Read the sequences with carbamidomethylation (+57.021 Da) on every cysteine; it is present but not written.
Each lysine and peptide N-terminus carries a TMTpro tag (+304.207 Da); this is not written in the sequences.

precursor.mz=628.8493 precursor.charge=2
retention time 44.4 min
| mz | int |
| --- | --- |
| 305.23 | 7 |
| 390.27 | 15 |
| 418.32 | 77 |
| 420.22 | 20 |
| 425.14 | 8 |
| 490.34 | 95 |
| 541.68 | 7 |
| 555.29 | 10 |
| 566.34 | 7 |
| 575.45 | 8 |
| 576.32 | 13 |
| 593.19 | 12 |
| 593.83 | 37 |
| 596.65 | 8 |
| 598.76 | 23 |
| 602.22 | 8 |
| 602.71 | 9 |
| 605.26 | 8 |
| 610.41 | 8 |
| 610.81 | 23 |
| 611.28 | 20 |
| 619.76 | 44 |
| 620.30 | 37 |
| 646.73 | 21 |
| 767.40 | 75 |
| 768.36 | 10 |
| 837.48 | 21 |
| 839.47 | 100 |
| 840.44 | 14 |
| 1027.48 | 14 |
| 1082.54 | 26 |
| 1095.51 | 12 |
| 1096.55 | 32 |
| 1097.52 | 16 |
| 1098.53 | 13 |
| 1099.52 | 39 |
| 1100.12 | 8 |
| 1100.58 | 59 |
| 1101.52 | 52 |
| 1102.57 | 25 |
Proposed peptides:
* LPHDVSER, 98%
Formula: C48[13C]7H90N14[15N]2O17 | Calculated monoisotopic mass: 1255.6845 Da | Error: -0.4 ppm | Backbone bonds with an ion: 4 of 7 | Source protein: Low-specificity L-threonine aldolase (KY5_0903c, A0A291Q2E9) | Residues: 314-321 | Taxon: Streptomyces formicae | Measured neutral mass: 1255.684 Da
Peak annotations: 839.47: y7; 490.34: y4; 418.32: b1; 767.40: b4; 619.76: prec-H2O²⁺; 1082.54: b7; 420.22: y7²⁺; 390.27: a1; 840.44: y7 M+1; 768.36: b4 M+1; 605.26: y5; 541.68: b7²⁺

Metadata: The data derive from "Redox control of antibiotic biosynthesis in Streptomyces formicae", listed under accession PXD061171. Derived from Streptomyces formicae. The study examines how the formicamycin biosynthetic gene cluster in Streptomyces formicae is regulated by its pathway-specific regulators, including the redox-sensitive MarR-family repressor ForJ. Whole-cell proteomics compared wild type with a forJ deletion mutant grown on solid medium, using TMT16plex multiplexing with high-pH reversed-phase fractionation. Recorded for this sample: material: whole-cell biomass; medium: SFM agar; time: 5 days growth. Protease for the digest: trypsin. The mass spectrometer used was Orbitrap Eclipse, with CID as the fragmentation method. Fragment tolerance: 0.5 m/z.